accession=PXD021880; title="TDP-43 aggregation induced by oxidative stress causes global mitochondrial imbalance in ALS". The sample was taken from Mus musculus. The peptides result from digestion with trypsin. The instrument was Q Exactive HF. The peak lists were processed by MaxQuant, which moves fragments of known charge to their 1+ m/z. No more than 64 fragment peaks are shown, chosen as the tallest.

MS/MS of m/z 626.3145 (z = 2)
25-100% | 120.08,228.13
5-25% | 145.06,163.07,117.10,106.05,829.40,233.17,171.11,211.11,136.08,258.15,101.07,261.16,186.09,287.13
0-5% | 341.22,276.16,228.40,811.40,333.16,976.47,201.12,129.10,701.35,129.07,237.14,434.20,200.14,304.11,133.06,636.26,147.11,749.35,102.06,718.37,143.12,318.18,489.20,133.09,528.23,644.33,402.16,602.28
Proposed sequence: VQISDTGQFLGS
Confidence: 99%
Close rivals: none found
Mods: none; Calculated monoisotopic mass: 1250.6143 Da; Bonds covered: 8 of 11; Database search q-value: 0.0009; Observed mass: 1250.614 Da; Specificity: one end was not made by the enzyme; Order not fixed by the main ion series: V1-Q2, S4-T6
Peak assignments:
106.05	y1
163.07	y2
276.16	y3
228.13	b2
341.22	b3
644.33	b6
701.35	b7
829.40	b8
976.47	b9
145.06	y2-18
258.15	y3-18
211.11	b2-17
811.40	b8-18
200.14	a2
143.12	int(LG-28)
171.11	int(LG)
186.09	int(GQ)
201.12	int(IS)
233.17	int(FL-28)
261.16	int(FL)
287.13	int(TGQ)
304.11	int(SDT)
318.18	int(FLG)
333.16	int(GQF)
402.16	int(DTGQ)
434.20	int(TGQF)
101.07	imm Q
120.08	imm F